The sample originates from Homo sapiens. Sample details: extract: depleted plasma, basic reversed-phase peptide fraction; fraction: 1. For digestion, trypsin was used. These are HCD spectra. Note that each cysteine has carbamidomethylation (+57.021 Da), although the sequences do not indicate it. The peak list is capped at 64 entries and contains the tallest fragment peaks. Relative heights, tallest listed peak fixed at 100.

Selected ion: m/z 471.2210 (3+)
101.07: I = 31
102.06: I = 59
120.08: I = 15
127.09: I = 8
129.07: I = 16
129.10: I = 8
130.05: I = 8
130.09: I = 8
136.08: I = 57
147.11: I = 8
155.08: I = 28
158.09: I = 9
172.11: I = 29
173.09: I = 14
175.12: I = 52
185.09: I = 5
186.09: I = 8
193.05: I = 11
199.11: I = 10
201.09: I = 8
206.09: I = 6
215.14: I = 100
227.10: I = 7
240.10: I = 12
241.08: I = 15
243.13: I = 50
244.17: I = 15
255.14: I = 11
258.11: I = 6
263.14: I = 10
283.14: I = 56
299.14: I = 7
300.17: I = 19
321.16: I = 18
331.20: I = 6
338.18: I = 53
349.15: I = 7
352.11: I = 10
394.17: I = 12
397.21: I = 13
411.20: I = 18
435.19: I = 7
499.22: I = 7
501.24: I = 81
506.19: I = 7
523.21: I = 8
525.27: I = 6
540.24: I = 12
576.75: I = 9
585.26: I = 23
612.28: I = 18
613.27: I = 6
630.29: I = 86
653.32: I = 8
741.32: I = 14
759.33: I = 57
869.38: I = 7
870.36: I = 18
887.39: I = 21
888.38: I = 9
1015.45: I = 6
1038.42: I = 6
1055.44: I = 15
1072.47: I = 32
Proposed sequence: LEPGQQEEYYR
Conf.: 99%
Mass error: -0.3 ppm
Matched intensity: 78%
Backbone bonds with an ion: 9 of 10
Source protein: Phosphatidylcholine-sterol acyltransferase (LCAT, P04180)
Observed mass: 1410.641 Da
Residues whose order the peaks leave open: L1-E2
Peak identities:
175.12  y1+ +R
338.18  y2+ +Y
501.24  y3+ +Y
630.29  y4+ +E
759.33  y5+ +E
887.39  y6+ +Q
1015.45  y7+ +Q
1072.47  y8+ +G
585.26  y9++ +P
243.13  b2+ +LE
397.21  b4+ +PG
525.27  b5+ +Q
653.32  b6+ +Q
158.09  y1-NH3+
321.16  y2-NH3+
612.28  y4-H2O+
741.32  y5-H2O+
869.38  y6-H2O+
870.36  y6-NH3+
435.19  y6-H2O++
499.22  y7-H2O++
1055.44  y8-NH3+
576.75  y9-NH3++
215.14  a2+
127.09  internal PG-CO
155.08  internal PG
186.09  internal GQ
199.11  internal EP-CO
227.10  internal EP
240.10  internal QE-H2O
258.11  internal QE
283.14  internal PGQ
411.20  internal PGQQ
540.24  internal PGQQE
101.07  Imm-Q
102.06  Imm-E
136.08  Imm-Y